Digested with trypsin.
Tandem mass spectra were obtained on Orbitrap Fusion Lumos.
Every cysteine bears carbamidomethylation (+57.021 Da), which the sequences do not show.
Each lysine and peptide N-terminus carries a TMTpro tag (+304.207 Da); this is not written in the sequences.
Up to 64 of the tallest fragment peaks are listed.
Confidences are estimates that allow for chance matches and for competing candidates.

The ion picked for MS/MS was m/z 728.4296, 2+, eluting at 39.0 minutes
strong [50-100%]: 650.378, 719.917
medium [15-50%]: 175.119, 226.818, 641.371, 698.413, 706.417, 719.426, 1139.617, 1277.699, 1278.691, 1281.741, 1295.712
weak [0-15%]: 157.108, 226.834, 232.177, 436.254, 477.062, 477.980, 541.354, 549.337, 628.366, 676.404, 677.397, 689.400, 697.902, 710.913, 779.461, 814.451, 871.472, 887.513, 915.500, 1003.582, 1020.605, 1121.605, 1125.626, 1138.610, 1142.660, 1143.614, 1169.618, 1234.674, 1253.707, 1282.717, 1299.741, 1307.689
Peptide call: MLQHTPIRR
Match probability: 99%
Calculated mass: 1454.8465 Da | Intensity explained: 43% | Bond coverage: 7 of 8 | Order taken from the database: P6-I7
Fragment ions: 157.108: y(1)-18; 175.119: y(1); 436.254: b(1); 541.354: y(4); 549.337: b(2); 641.371: b(8)^2+; 677.397: b(3); 719.426: prec-18^2+; 719.917: prec-17^2+; 779.461: y(6); 814.451: b(4); 887.513: a(5); 915.500: b(5); 1003.582: y(8)-17; 1020.605: y(8); 1125.626: b(7); 1281.741: b(8)